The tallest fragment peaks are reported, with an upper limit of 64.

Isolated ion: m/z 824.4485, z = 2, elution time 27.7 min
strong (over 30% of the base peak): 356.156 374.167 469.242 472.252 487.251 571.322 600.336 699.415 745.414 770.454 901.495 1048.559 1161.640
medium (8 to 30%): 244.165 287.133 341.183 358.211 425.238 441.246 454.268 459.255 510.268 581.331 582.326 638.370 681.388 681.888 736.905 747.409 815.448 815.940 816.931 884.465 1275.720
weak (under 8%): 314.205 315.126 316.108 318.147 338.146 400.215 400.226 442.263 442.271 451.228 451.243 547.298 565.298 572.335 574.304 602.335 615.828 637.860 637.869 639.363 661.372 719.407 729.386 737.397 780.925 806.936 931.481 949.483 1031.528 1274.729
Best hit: SAQSILFMAKVNNPK, 99%
Elemental formula: C73H122N20O21S
Calculated mass: 1646.8814 Da
Precursor error: +0.6 ppm
Intensity explained: 83%
Bond coverage: 13 of 14
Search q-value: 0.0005
Order not shown by the fragments: P14-K15
Fragment ions: {"469.242": "b(5)-H2O+", "1048.559": "y(9)+", "770.454": "y(7)+", "356.156": "b(4)-H2O+", "374.167": "b(4)+", "901.495": "y(8)+", "600.336": "b(6)+", "487.251": "b(5)+", "1161.640": "y(10)+", "571.322": "y(5)+", "745.414": "y(13)++", "472.252": "y(4)+", "699.415": "y(6)+", "815.940": "parent-NH3++", "582.326": "b(6)-H2O+", "581.331": "y(10)++", "815.448": "parent-H2O++", "244.165": "y(2)+", "681.888": "y(12)++ M+1", "459.255": "a(5)+", "681.388": "y(12)++", "287.133": "b(3)+", "736.905": "y(13)-NH3++", "884.465": "y(8)-NH3+", "358.211": "y(3)+", "341.183": "y(3)-NH3+", "747.409": "b(7)+", "729.386": "b(7)-H2O+", "1274.729": "y(11)+", "637.869": "y(11)++", "780.925": "y(14)++", "931.481": "b(9)-H2O+", "719.407": "a(7)+", "1031.528": "y(9)-NH3+", "314.205": "internal SIL", "949.483": "b(9)+"}

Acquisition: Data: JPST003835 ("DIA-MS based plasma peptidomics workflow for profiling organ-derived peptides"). Biological source: Mus musculus. Conditions of this sample: material: plasma; extract: endogenous peptide extract. The samples were not digested with a protease. Instrument = timsTOF HT.